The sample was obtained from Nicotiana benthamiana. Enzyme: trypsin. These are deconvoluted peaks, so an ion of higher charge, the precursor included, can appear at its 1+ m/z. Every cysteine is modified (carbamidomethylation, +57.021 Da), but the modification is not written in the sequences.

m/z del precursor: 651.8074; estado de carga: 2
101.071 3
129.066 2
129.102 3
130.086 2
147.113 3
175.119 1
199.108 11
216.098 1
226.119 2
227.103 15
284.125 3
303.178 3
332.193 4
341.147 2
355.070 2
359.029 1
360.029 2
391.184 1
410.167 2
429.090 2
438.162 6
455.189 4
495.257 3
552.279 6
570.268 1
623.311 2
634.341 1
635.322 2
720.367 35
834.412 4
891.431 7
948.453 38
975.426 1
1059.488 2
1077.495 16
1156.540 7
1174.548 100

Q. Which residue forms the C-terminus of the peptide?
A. K, that is, lysine.

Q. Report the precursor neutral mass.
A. 1301.600 Da; that is (m/z − 1.00728) times 2.

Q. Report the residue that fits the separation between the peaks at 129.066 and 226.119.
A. The peaks are 97.053 apart, matching proline (P) with residue mass 97.053.

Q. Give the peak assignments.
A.
y13: 1174.55
y11: 948.45
y8: 720.37
y12: 1077.50
internal PE: 227.10
internal PE-28: 199.11
y10: 891.43
y13-18: 1156.54
y6: 552.28
y4: 332.19
internal PEGGN: 455.19
y9: 834.41
y1: 147.11
internal PEG: 284.13
y1-18: 129.10
a2: 101.07
y5: 495.26
b2: 129.07
internal PEGG: 341.15
y1-17: 130.09
y7: 623.31
y12-18: 1059.49
b3: 226.12

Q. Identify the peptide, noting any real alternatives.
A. GAPEGGNPAGYGGAK (0.99)